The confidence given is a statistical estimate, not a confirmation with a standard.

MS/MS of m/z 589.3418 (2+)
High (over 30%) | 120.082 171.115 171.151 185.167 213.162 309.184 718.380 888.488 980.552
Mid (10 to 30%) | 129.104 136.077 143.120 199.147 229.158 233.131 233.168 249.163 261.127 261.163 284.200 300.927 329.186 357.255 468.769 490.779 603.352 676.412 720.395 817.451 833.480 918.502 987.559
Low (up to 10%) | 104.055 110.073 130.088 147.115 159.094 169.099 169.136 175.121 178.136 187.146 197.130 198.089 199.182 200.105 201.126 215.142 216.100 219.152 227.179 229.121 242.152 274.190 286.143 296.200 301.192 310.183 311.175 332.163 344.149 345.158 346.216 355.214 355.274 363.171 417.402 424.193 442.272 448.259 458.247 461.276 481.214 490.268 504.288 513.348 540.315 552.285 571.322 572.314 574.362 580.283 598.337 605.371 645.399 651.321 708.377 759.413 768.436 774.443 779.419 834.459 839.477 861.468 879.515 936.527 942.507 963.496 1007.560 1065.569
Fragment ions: imm. Y (136.077), a2 (143.120), b2 (171.115), y2 (229.158), b3 (242.152), y3 (357.255), y8++ (468.769), y9++ (504.288), y5 (513.348), y6 (676.412), y7 (839.477), y8 (936.527), y9 (1007.560)
Candidate sequences: {"AVAPYYGVKPL": "secure, 99%"}
PTMs: none | Elemental formula: C58H88N12O14 | Calculated mass: 1176.6543 Da | Error: +12.5 ppm | Matched intensity: 17% | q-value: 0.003 | Cleavage: one end was not made by the enzyme

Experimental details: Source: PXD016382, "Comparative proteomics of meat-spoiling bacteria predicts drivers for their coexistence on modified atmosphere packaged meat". Sample conditions: material: bacterial cells; medium: meat simulation medium; time: exponential growth phase. Enzymatic digestion was performed using trypsin. For these measurements the instrument was Q Exactive HF-X and fragmentation was done by HCD.